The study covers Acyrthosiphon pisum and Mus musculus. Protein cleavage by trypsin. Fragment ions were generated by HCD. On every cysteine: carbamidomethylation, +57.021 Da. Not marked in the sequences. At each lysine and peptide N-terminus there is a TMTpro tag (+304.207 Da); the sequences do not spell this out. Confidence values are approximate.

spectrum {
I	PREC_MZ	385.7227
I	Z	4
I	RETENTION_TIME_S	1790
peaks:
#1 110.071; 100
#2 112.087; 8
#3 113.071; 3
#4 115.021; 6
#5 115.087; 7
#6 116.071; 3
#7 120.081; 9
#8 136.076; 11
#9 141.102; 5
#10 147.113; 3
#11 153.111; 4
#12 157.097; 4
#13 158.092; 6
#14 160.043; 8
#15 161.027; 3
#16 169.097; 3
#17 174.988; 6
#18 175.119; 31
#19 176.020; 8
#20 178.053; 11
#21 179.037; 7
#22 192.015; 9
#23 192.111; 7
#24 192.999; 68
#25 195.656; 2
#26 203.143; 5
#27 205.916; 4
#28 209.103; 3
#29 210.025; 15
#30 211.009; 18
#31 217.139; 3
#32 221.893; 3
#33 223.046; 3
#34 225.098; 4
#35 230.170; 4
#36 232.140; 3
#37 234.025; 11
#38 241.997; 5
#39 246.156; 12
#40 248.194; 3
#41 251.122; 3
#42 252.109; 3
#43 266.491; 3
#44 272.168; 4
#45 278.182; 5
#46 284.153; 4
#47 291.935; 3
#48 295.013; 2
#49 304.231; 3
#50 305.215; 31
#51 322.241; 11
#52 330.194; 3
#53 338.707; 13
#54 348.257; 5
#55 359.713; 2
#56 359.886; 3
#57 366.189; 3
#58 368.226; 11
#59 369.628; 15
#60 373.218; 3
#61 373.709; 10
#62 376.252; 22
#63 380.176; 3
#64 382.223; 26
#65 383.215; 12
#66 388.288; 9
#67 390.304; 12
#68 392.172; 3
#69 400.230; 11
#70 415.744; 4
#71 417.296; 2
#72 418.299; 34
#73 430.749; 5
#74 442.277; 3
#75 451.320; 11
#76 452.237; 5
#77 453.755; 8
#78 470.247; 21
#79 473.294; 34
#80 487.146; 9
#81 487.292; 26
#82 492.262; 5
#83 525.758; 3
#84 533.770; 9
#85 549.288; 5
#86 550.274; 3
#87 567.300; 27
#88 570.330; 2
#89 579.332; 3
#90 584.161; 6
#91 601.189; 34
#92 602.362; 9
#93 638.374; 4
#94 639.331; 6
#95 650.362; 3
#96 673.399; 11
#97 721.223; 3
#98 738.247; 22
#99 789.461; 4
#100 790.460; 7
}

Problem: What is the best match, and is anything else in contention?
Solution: QSRSPLPSHAR
Match confidence: confident, 99%
Other possibilities: none

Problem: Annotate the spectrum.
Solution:
- 110.071: imm(H)
- 175.119: y1
- 305.215: tag ion
- 567.300: y5
- 382.223: b4 2+
- 487.292: b6 2+
- 470.247: y4
- 338.707: b3 2+
- 383.215: y3
- 246.156: y2
- 373.709: b4-NH3 2+
- 112.087: imm(R-NH3)
- 192.111: y3 2+
- 158.092: y1-NH3
- 452.237: y4-H2O
- 549.288: y5-H2O
- 430.749: b5 2+
- 284.153: y5 2+
- 330.194: b3-NH3 2+
- 550.274: y5-NH3
- 579.332: b8 2+
- 373.218: b4-H2O 2+
- 366.189: y3-NH3
- 570.330: b8-H2O 2+

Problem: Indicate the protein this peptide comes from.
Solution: Isoform 4 of Myelin basic protein (Mbp, P04370-4, Mus musculus), residues 63 to 73.

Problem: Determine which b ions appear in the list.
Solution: b3, b4, b5, b6 and b8.

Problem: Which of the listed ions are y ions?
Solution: y1, y2, y3, y4 and y5.

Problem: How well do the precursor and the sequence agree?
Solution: Error +1.0 ppm vs. calculated m/z 385.7223.